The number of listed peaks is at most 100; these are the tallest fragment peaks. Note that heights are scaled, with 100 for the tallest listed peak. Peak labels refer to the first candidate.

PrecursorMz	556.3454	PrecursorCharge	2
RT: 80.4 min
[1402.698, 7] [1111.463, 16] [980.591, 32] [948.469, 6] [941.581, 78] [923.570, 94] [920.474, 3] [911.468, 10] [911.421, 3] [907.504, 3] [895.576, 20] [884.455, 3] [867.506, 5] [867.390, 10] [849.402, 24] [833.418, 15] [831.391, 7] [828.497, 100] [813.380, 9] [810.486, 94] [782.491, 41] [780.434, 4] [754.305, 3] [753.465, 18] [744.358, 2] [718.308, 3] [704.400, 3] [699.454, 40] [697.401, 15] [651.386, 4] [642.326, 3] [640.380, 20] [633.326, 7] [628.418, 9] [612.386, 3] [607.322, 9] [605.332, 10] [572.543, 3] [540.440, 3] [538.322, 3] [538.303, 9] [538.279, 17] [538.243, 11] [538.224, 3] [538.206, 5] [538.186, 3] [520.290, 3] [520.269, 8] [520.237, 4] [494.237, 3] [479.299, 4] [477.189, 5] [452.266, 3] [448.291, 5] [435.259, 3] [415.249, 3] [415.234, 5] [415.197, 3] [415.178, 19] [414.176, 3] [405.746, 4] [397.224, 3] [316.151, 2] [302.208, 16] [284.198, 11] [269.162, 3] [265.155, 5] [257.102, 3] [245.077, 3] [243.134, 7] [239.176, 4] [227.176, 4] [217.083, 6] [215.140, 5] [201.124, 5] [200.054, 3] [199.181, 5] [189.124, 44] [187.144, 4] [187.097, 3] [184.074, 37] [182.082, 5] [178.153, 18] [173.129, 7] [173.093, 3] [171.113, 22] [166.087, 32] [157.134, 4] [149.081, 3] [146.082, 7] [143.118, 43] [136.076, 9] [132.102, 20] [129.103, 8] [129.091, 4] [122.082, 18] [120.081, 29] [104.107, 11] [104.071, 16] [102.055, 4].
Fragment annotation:
y8+	828.497
b8+	810.486
b9+	923.570
y9+	941.581
y2+	189.124
a2+	143.118
a8+	782.491
y7+	699.454
b10+	980.591
b2+	171.113
b6+	640.380
y1+	132.102
a9+	895.576
y3+	302.208
b7+	697.401
b3+	284.198
y6+	628.418
internal LE	243.134
internal LL-CO	199.181
internal LE-CO	215.140
immonium E	102.055
b8++	405.746
internal LL	227.176
a6+	612.386
Candidates, best first: {"GLLEARGILGL": "99%"}
Mods: none | Precursor error: +0.1 ppm | Share of listed intensity explained: 56% | Cleavages seen: 9 of 10 | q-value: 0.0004 | Source protein: Cell division control protein 6 homolog (CDC6, Q99741) | Residues: 511-521 | Taxon: Homo sapiens | Order taken from the database: G1-L2

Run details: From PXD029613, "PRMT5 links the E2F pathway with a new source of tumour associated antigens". The specimen is from Homo sapiens. HLA class I complexes immunoprecipitated with W6/32 antibody, eluted with acetic acid, peptides separated on ProSwift RP-1S into two pooled fractions (even/odd), label-free, Orbitrap Fusion Lumos. Conditions of this sample: strain: HCT116; material: colon cancer cells. The peptides went into the measurement without being digested by a protease. The instrument in this experiment was Orbitrap Fusion Lumos.